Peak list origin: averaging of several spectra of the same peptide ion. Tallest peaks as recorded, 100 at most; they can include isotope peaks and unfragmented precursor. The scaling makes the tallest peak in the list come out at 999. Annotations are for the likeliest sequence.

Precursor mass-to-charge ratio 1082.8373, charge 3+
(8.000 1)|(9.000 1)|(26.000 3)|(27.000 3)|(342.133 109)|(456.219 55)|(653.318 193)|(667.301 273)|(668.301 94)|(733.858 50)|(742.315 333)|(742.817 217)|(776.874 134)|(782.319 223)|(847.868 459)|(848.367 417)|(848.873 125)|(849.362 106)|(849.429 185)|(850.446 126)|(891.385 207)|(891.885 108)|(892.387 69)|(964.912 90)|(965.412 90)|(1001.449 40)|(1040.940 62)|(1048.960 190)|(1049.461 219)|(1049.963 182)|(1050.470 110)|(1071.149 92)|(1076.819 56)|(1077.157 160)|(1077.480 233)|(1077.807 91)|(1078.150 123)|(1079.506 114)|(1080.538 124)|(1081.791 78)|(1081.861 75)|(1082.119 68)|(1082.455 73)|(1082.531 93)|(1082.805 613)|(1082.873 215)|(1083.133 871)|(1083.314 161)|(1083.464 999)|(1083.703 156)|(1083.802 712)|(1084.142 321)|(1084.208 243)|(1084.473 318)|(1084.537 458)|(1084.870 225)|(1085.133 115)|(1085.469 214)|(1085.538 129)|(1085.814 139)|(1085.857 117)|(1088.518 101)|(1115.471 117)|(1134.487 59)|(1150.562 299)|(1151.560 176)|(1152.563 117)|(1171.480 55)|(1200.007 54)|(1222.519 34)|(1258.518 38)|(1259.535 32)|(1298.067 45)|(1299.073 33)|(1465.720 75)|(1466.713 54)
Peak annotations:
342.133 y3 +DAH
667.301 y6 +PEV
782.319 y7 +D
1171.480 y11
1258.518 y12 +S
742.315 y14(2+) +PQ
847.868 y16(2+) +PN
891.385 y17(2+) +S
964.912 y18(2+) +F
1048.960 y20(2+) +PA
653.318 b7
849.429 b9 +PV
1079.506 b11 +TE
1150.562 b12 +A
1465.720 b15 +PAF
1076.819 precursor-H2O(3+)
1077.157 precursor-NH3(3+)
668.301 y6 isotope
742.817 y14(2+) isotope
848.367 y16(2+) isotope
848.873 y16(2+) 2nd isotope
849.362 y16(2+) 3rd isotope
850.446 b9 isotope
891.885 y17(2+) isotope
892.387 y17(2+) 2nd isotope
965.412 y18(2+) isotope
1049.461 y20(2+) isotope
1049.963 y20(2+) 2nd isotope
1050.470 y20(2+) 3rd isotope
1077.480 precursor-NH3(3+) isotope
1077.807 precursor-NH3(3+) 2nd isotope
1078.150 precursor-NH3(3+) 3rd isotope
1151.560 b12 isotope
1152.563 b12 2nd isotope
1259.535 y12 isotope
1466.713 b15 isotope
Top candidate: QASPAPTPVTEAPAFSPNPQSGGFQDPEVDAH (0.90)
Modified residues: none | Molecular formula: C142H208N38O50 | Backbone bonds with an ion: 13 of 31

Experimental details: The biological material was derived from Zea mays. The technique used to fragment the peptides was CID.